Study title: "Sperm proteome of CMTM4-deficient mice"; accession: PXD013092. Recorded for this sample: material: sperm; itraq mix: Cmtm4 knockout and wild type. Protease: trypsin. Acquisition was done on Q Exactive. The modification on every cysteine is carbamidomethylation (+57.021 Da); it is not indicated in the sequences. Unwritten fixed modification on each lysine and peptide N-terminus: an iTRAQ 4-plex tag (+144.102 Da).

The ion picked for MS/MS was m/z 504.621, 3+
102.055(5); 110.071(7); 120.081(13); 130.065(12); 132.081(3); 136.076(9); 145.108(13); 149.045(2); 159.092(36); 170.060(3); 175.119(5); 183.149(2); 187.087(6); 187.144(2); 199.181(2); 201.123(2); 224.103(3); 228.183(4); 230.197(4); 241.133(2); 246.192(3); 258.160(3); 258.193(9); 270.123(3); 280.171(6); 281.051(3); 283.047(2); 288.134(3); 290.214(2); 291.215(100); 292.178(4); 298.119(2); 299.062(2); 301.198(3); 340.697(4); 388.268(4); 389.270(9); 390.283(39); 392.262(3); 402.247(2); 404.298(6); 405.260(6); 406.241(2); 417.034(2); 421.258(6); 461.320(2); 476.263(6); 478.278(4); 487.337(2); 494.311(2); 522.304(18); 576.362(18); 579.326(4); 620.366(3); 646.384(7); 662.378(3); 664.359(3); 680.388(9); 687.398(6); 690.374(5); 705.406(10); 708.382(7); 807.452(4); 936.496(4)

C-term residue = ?
K = lysine.

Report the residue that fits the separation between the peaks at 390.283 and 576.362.
The gap comes to 186.079. The residue that fits is tryptophan (W), residue mass 186.079.

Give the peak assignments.
m/z 102.06: Imm-E
m/z 136.08: Imm-Y
m/z 145.11: cleaved tag
m/z 159.09: Imm-W
m/z 230.20: a1
m/z 258.19: b1
m/z 270.12: internal-TW-H2O
m/z 280.17: y3-NH3²⁺
m/z 288.13: internal-TW
m/z 291.22: y1
m/z 390.28: y2
m/z 421.26: b2
m/z 494.31: a3
m/z 522.30: b3
m/z 576.36: y3
m/z 680.39: a4
m/z 687.40: y4-H2O
m/z 690.37: b4-H2O
m/z 705.41: y4
m/z 708.38: b4
m/z 807.45: b5
m/z 936.50: b6

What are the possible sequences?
{"LYTWVEWVK": "almost certain, 99%"}

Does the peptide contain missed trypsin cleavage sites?
Missed cleavages: none.

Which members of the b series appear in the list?
b1, b2, b3, b4, b5 and b6.

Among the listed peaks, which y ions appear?
y1, y2, y3 and y4.

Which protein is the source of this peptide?
Leucine--tRNA ligase, cytoplasmic (Lars1, Q8BMJ2), residues 769 to 777.